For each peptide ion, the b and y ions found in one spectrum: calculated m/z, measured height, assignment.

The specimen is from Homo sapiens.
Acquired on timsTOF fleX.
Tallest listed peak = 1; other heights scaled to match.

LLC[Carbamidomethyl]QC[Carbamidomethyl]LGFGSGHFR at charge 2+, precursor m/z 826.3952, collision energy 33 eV
<peaks>
  (387.206,0.64) b3
  (603.300,0.53) y5
  (660.321,0.41) y6
  (675.295,1.00) b5
  (788.379,0.52) b6
  (807.390,0.85) y7
  (864.411,0.60) y8
  (992.469,0.28) b8
  (1136.523,0.12) b10
  (1137.526,0.49) y10
</peaks>

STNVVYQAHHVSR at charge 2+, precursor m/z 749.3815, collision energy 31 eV
<peaks>
  (303.130,0.16) b3
  (361.219,0.50) y3
  (402.198,0.41) b4
  (501.267,0.58) b5
  (635.337,0.59) y5
  (706.374,1.00) y6
  (792.389,0.53) b7
  (834.433,0.37) y7
  (863.426,0.29) b8
  (997.496,0.33) y8
  (1000.485,0.50) b9
  (1096.565,0.37) y9
  (1137.544,0.07) b10
  (1236.612,0.15) b11
</peaks>

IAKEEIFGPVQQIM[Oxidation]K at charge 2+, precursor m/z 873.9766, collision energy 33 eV
<peaks>
  (535.291,1.00) y4
  (684.393,0.78) b6
  (831.461,0.34) b7
  (859.471,0.58) y7
  (916.492,0.82) y8
  (1063.560,0.46) y9
  (1176.645,0.55) y10
  (1212.662,0.75) b11
  (1434.730,0.75) y12
</peaks>

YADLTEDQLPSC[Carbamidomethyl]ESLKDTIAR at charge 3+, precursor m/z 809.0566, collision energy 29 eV
<peaks>
  (235.108,0.52) b2
  (350.135,0.72) b3
  (460.288,0.05) y4
  (463.219,0.20) b4
  (564.266,0.45) b5
  (575.315,0.10) y5
  (596.803,0.18) y10(2+)
  (640.319,0.25) y11(2+)
  (688.846,1.00) y12(2+)
  (693.309,0.14) b6
  (703.410,0.15) y6
  (745.388,0.56) y13(2+)
  (808.336,0.20) b7
  (809.417,0.21) y14(2+)
  (816.494,0.06) y7
  (866.930,0.18) y15(2+)
  (903.526,0.13) y8
  (931.452,0.41) y16(2+)
  (936.395,0.13) b8
  (981.975,0.53) y17(2+)
  (983.441,0.20) b17(2+)
  (1038.518,0.25) y18(2+)
  (1049.479,0.32) b9
  (1096.031,0.32) y19(2+)
  (1131.550,0.24) y20(2+)
  (1146.531,0.17) b10
  (1192.599,0.15) y10
  (1233.563,0.08) b11
  (1376.684,0.11) y12
</peaks>

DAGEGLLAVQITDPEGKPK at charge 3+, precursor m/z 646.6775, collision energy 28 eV
<peaks>
  (244.093,0.23) b3
  (244.166,0.47) y2
  (328.192,0.25) y6(2+)
  (373.135,0.23) b4
  (543.241,0.43) b6
  (641.854,0.49) y12(2+)
  (655.377,0.23) y6
  (698.396,0.62) y13(2+)
  (754.938,0.40) y14(2+)
  (783.448,1.00) y15(2+)
  (826.430,0.10) b9
  (847.970,0.25) y16(2+)
  (871.452,0.22) y8
  (876.481,0.55) y17(2+)
  (984.536,0.18) y9
  (1067.573,0.27) b11
  (1112.595,0.17) y10
</peaks>